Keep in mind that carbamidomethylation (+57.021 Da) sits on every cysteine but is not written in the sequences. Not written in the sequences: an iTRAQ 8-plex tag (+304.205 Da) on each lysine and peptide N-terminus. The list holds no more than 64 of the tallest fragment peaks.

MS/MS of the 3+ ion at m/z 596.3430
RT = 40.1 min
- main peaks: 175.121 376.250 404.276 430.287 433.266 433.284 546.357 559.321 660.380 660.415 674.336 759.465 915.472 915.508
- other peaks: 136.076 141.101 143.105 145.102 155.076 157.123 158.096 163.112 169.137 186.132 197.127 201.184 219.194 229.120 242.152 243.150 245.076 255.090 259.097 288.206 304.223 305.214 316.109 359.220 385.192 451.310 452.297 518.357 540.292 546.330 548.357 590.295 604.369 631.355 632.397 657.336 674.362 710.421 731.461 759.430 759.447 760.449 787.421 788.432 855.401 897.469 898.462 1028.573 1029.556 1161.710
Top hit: AGINVIQIDEAALR
Assignment confidence: secure, 99%
Modified residues: only the fixed ones
Monoisotopic mass: 1786.0256 Da
Measured neutral mass: 1786.007 Da
Fragment annotation:
y1: 175.121
y2: 288.206
tag ion: 305.214
b1: 376.250
b2: 433.266
a3: 518.357
b3: 546.357
y5: 559.321
y6: 674.336
b5: 759.465
y7: 787.421
y8-H2O: 897.469
y8-NH3: 898.462
y8: 915.472
y9: 1028.573

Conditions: Sample source (organism): Arachis hypogaea. Experimental condition: run type: fraction series; material: shell; extract: high-pH reversed-phase peptide fraction; itraq channels: mixed treatment conditions. The digest was prepared with trypsin. The data come from TripleTOF 5600.